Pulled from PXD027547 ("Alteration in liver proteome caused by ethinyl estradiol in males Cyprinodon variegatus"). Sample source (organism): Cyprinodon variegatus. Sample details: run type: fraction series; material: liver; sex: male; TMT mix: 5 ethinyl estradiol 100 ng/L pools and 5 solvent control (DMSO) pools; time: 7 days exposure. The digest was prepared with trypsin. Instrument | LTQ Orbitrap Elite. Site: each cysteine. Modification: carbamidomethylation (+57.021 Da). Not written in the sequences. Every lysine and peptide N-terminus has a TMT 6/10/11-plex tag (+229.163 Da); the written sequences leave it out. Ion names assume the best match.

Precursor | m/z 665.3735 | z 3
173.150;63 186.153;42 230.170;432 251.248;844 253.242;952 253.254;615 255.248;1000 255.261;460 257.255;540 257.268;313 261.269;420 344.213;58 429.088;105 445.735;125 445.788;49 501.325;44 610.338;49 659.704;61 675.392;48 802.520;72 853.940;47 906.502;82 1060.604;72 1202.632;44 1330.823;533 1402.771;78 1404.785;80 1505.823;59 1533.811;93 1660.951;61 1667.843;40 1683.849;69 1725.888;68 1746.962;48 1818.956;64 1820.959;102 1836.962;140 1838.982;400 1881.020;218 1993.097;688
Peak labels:
- y6, 906.502
- b1 +N, 344.213
- b6, 1202.632
- a3, 802.520
- precursor-NH3 3+, 659.704
- intact tag, 230.170
Possible sequences:
* NKEEENKESSI - 90%
Modified residues: only the fixed ones
Chemical formula: C76[13C]12H147N18[15N]3O30
Theoretical neutral mass: 1993.0936 Da
Error: +2.5 ppm
Cleavages seen: 3 of 10
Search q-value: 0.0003
Protein: Solute carrier organic anion transporter family member (A0A3Q2DKZ7)
Species: Cyprinodon variegatus
Neutral mass: 1993.099 Da